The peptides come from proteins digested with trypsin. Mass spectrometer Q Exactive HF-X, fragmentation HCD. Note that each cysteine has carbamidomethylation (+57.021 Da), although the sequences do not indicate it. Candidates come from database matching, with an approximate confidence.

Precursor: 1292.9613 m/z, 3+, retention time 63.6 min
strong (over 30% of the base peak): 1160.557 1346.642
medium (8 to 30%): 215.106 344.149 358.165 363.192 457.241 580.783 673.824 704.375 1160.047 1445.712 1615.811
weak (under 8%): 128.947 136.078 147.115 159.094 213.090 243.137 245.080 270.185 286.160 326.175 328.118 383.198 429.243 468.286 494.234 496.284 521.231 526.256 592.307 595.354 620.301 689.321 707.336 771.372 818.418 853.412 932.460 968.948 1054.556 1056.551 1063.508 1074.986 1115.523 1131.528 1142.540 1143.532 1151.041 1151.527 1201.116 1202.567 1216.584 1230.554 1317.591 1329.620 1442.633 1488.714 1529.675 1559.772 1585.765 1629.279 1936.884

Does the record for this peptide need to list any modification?
No modification to report.

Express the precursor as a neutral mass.
Applying (m/z − 1.00728) × 3 yields 3875.862 Da.

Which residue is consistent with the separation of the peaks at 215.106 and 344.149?
The interval measures 129.043 and matches glutamate (E), residue mass 129.043.

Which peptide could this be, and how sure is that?
1) VDELYSPENDRGIAFDDPDIGIVWPMNNPIMSEK (confidence 0.99)

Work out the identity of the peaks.
136.078 is immonium Y, 147.115 is y1, 159.094 is immonium W, 213.090 is internal-DP, 215.106 is b2, 243.137 is internal-EL, 245.080 is internal-DE, 270.185 is internal-GIV, 286.160 is internal-VW, 326.175 is internal-PDI, 328.118 is internal-DDP, 344.149 is b3, 358.165 is internal-DEL, 363.192 is y3, 383.198 is internal-PDIG, 494.234 is y4, 496.284 is internal-PDIGI, 521.231 is internal-DELY, 580.783 is y10^2, 592.307 is a5, 595.354 is internal-PDIGIV, 620.301 is b5, 673.824 is y11^2, 689.321 is b6-H2O, 704.375 is y6, 707.336 is b6, 771.372 is b14-H2O^2, 818.418 is y7, 932.460 is y8, 968.948 is b17^2, 1063.508 is y9, 1074.986 is b19^2, 1131.528 is b20^2, 1142.540 is y10-H2O, 1143.532 is y10-NH3, 1151.041 is b21-H2O^2, 1151.527 is b21-NH3^2, 1160.047 is b21^2, 1160.557 is y10, 1216.584 is b22^2, 1329.620 is y11-NH3, 1346.642 is y11, 1445.712 is y12, 1488.714 is b13, 1585.765 is y28^2, 1615.811 is y14, 1629.279 is y29^2, 1936.884 is b17

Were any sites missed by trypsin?
1, on the C-terminal side of R11.

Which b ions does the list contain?
b2, b3, b5, b6, b13, b17, b19, b20, b21 and b22.

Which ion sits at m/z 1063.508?
That's y9 at m/z 1063.508, in other words the last 9 residues (MNNPIMSEK), charge 1+.

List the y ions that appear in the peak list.
y1, y3, y4, y6, y7, y8, y9, y10, y11, y12, y14, y28 and y29.